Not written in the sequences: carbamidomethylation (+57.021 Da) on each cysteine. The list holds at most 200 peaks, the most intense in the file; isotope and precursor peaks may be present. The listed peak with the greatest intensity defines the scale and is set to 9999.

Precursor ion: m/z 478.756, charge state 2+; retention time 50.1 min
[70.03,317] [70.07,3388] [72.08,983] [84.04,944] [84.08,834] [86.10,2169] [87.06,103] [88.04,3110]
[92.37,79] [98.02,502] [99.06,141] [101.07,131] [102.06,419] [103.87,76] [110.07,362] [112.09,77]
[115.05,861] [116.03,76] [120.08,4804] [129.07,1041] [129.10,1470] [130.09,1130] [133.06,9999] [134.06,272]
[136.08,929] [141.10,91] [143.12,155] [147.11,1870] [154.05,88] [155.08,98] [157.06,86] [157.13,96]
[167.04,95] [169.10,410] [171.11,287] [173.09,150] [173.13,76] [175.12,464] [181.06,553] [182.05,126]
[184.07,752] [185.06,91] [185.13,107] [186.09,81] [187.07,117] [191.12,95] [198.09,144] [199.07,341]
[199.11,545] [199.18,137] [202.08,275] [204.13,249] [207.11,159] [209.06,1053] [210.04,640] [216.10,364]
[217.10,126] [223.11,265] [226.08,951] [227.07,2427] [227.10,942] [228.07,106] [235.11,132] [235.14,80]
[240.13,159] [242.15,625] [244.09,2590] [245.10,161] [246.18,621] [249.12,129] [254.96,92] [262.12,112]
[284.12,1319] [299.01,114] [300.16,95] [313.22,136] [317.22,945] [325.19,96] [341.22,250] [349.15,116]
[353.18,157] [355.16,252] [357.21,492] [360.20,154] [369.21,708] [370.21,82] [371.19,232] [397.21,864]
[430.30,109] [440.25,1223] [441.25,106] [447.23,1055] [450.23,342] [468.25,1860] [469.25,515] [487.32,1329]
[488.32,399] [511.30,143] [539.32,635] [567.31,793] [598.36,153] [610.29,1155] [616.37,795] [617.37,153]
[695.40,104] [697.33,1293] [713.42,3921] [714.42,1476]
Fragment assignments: 147.11 = y1+, 246.18 = y2+, 317.22 = y3+, 430.30 = y4+, 487.32 = y5+, 616.37 = y6+, 713.42 = y7+, 357.21 = y7++, 244.09 = b2+, 129.10 = y1-H2O+, 130.09 = y1-NH3+, 598.36 = y6-H2O+, 695.40 = y7-H2O+, 226.08 = b2-H2O+, 227.07 = b2-NH3+, 88.04 = a1+, 216.10 = a2+, 242.15 = GLA internal, 284.12 = PEG internal, 300.16 = EGL internal, 341.22 = GLAV internal, 355.16 = QPE internal, 371.19 = EGLA internal, 397.21 = PEGL internal, 468.25 = PEGLA internal, 567.31 = PEGLAV internal, 70.07 = imm. P, 72.08 = imm. V, 84.04 = imm. E-H2O, 84.08 = imm. K-NH3, 86.10 = imm. L/I, 101.07 = imm. Q, 102.06 = imm. E, 228.07 = b2-NH3+ 13C, 245.10 = b2+ 13C, 469.25 = PEGLA internal 13C, 488.32 = y5+ 13C, 617.37 = y6+ 13C, 714.42 = y7+ 13C
Hits:
- DQPEGLAVK - secure
Calculated monoisotopic mass: 955.4975 Da
Cleavages seen: 7 of 8
Probable co-eluting peptide: GGFSYSGQR (2+), giving 115.05 = b2+, 175.12 = y1+, 262.12 = b3+, 349.15 = b4+, 360.20 = y3+, 447.23 = y4+, 610.29 = y5+, 697.33 = y6+

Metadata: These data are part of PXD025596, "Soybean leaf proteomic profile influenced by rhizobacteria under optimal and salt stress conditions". The sample derives from Glycine max. Experimental condition: material: leaf; setting: growth chamber, vermiculite; time: 28 days after planting. Proteolysis: trypsin. Instrument for these spectra: Q Exactive HF.